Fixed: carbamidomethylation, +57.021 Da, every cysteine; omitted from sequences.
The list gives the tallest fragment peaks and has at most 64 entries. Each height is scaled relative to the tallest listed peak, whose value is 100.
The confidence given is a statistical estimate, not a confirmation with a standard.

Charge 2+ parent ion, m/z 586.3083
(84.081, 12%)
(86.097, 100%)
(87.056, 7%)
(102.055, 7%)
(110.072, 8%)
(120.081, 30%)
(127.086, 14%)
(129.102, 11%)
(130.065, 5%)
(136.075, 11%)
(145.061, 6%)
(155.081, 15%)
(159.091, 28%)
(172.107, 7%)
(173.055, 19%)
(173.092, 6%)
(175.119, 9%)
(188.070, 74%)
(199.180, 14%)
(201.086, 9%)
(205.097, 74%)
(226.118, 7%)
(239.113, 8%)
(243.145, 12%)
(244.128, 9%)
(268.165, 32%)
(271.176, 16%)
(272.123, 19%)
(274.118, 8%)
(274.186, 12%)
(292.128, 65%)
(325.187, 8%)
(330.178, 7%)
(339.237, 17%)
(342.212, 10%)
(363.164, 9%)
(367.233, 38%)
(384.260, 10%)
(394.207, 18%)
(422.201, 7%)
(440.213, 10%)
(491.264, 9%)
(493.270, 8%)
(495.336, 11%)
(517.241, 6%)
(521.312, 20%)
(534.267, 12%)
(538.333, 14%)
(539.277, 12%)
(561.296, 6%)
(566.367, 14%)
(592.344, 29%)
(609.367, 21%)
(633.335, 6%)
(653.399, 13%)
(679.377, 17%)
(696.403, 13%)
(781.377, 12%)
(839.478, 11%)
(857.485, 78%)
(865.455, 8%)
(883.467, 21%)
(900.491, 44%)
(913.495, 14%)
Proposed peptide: GDVPGLVK[+43.0058]ASW (probable, 90%)
Mods: carbamylation on K8
Calculated mass: 1170.6033 Da
Bonds covered: 7 of 10
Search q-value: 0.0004
Protein: Small ribosomal subunit protein uS14 (rpsN, Q9HWE8)
Position in protein: 91-101
Species: Pseudomonas aeruginosa
Marked peaks: y1 = 205.10; y2 = 292.13; y3 = 363.16; y4 = 534.27; y5 = 633.34; y8 = 900.49; b2 = 173.06; b3 = 272.12; b6 = 539.28; y2-H2O = 274.12; y4-NH3 = 517.24; y8-NH3 = 883.47; a2 = 145.06; a3 = 244.13; internal PGL = 268.17; internal K[+43.0058]AS = 330.18; internal VK[+43.0058]A = 342.21; internal VPGL = 367.23; internal LVK[+43.0058] = 384.26; internal PGLVK[+43.0058] = 538.33; internal PGLVK[+43.0058]A = 609.37; imm. L/I = 86.10; imm. W = 159.09

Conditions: The analysed material came from Pseudomonas aeruginosa BWHPSA046. Experimental condition: strain: PAO1; material: total cell lysate; extract: streptavidin enrichment of desthiobiotin-clicked proteins. The protein sample was treated with trypsin for digestion. MS/MS acquired on Q Exactive Plus. The software merged each recognised isotope cluster into one peak at charge 1.